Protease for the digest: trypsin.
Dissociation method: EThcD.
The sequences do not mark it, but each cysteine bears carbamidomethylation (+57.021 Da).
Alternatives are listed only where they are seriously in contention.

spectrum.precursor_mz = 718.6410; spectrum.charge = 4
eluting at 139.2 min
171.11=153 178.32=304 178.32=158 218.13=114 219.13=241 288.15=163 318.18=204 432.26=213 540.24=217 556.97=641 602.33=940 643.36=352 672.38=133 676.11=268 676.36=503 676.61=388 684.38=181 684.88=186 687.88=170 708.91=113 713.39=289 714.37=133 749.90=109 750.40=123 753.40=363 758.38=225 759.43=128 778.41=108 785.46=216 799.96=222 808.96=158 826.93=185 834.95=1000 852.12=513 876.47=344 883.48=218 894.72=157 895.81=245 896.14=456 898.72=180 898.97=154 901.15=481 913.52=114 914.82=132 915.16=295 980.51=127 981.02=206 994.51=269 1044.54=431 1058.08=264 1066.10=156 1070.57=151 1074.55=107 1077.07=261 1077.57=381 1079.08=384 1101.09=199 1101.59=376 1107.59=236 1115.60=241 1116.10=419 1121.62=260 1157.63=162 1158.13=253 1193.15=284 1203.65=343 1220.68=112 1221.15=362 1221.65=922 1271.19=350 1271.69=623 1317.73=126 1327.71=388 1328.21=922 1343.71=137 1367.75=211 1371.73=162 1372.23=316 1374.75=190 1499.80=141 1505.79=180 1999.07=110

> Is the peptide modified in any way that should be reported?
No.

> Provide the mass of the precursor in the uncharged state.
The calculation (m/z − 1.00728) × 4 returns 2870.535 Da.

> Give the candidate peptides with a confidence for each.
AVFPNPDHVLLPGMFVHAQLLAGVNSK - 99%

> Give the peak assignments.
b2 (171.11), z2 (218.13), z2+H (219.13), b3 (318.18), c4 (432.26), y16³⁺ (556.97), b11²⁺ (602.33), c6 (643.36), z7 (672.38), y25⁴⁺ (676.11), y25⁴⁺ M+1 (676.36), y25⁴⁺ M+2 (676.61), z13²⁺ (684.38), z13²⁺ M+1 (684.88), c13²⁺ (687.88), z14²⁺ (749.90), z14²⁺ M+1 (750.40), c14²⁺ (753.40), c7 (758.38), z15²⁺ (778.41), z8 (785.46), c15²⁺ (826.93), y16²⁺ (834.95), y24³⁺ (852.12), c16²⁺ (876.47), z17²⁺ (883.48), z25³⁺ (895.81), z25³⁺ M+1 (896.14), y25³⁺ (901.15), z9 (913.52), c26³⁺ (914.82), c26³⁺ M+1 (915.16), c18²⁺ (980.51), c18²⁺ M+1 (981.02), c9 (994.51), c19²⁺ (1044.54), z20²⁺ (1058.08), y20²⁺ (1066.10), c20²⁺ (1101.09), c20²⁺ M+1 (1101.59), c10 (1107.59), z21²⁺ (1115.60), z21²⁺ M+1 (1116.10), z11 (1121.62), c21²⁺ (1157.63), c21²⁺ M+1 (1158.13), c22²⁺ (1193.15), b11 (1203.65), c11 (1220.68), z23²⁺ (1221.15), c23²⁺ (1221.65), c24²⁺ (1271.19), c24²⁺ M+1 (1271.69), c12 (1317.73), c25²⁺ (1328.21), z13 (1367.75), c26²⁺ (1371.73), c26²⁺ M+1 (1372.23), c13 (1374.75), z14+H (1499.80), c14 (1505.79)